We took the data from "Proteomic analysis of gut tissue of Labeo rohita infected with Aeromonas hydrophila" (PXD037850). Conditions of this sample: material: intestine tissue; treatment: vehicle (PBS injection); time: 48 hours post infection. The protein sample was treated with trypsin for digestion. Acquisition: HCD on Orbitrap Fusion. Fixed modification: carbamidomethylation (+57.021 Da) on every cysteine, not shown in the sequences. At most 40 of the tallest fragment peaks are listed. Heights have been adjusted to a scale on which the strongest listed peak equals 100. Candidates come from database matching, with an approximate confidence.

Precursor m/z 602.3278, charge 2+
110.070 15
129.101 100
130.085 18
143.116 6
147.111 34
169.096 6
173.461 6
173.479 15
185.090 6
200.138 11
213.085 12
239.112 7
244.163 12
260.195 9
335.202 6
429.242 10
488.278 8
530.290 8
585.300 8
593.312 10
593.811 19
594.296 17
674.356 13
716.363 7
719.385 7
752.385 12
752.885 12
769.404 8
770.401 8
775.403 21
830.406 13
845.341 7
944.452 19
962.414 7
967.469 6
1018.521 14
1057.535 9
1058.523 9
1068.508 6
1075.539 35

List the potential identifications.
1. KGSGVTWNNLK 99%

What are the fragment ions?
y1 at 147.111; y2 at 260.195; y4 at 488.278; y5 at 674.356; y6 at 775.403; y9 at 1018.521; y10 at 1075.539; b5 at 429.242; b6 at 530.290; b7 at 716.363; b8 at 830.406; b9 at 944.452; b10 at 1057.535; y1-H2O at 129.101; y1-NH3 at 130.085; y10-NH3 at 1058.523; b2-NH3 at 169.096; parent-H2O^2 at 593.312; parent-NH3^2 at 593.811

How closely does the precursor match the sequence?
Referenced to the computed m/z of 602.3277, the error is +0.2 ppm.

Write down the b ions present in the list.
b5, b6, b7, b8, b9 and b10.

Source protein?
Transferrin variant C (ROHU_005449, A0A498N853), residues 308 to 318; the same sequence is also encoded elsewhere (other genes: 1).

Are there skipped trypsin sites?
Yes; the enzyme missed 1, after K1.